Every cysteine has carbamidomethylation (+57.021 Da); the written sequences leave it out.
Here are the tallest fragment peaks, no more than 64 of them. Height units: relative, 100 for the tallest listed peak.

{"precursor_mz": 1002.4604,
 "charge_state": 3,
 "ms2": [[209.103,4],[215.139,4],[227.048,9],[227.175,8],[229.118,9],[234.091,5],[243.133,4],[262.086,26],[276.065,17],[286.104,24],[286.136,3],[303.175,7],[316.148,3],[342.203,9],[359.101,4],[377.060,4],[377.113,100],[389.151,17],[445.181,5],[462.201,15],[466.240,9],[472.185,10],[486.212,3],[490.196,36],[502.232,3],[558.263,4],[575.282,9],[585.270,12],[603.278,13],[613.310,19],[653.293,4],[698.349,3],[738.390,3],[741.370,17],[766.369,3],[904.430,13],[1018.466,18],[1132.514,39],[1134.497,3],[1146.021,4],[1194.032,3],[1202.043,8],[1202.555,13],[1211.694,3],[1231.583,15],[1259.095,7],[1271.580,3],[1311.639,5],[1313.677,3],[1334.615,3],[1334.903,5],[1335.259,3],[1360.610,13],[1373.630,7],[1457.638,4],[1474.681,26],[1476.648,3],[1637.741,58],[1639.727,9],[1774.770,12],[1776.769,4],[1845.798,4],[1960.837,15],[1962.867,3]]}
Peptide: TCDLLLESIDAHYNEVNNYQFYQR
Reliability: confident, 99%
Backbone bonds with an ion: 18 of 23
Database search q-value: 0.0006
Source protein: Eukaryotic translation initiation factor 3 subunit H (BJF96_g5169, A0A2J8C3E7)
Protein positions: 254-277
Measured neutral mass: 3004.359 Da
Labelled peaks: 377.113 b3; 1637.741 y12; 1132.514 y8; 490.196 b4; 262.086 b2; 1474.681 y11; 613.310 y4; 1018.466 y7; 741.370 y5; 276.065 int(CD); 389.151 int(CDL); 1231.583 b11; 1960.837 y15; 462.201 a4; 603.278 b5; 1360.610 y10; 1202.555 y19++ 13C; 904.430 y6; 1774.770 b15; 585.270 b5-H2O; 472.185 b4-H2O; 466.240 y3; 342.203 int(DLL); 575.282 a5; 229.118 int(DL); 227.175 int(LL); 1202.043 y19++; 303.175 y2; 234.091 a2; 359.101 b3-H2O; 209.103 int(AH); 1845.798 y14; 243.133 int(LE); 215.139 int(LE-CO); 1457.638 y11-NH3; 486.212 int(AHYN); 316.148 int(SID); 502.232 int(CDLL); 766.369 b13++; 698.349 b6-H2O

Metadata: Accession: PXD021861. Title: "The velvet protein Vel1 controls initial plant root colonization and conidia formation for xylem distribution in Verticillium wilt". Species sampled: Verticillium dahliae JR2. Sample details: strain: JR2; material: mycelium; medium: potato dextrose medium; time: 72 h growth; extract: GFP-Trap affinity pull-down. Digested with trypsin. The instrument was Q Exactive HF. Fragment m/z values are singly charged equivalents where a charge could be assigned, and as recorded otherwise.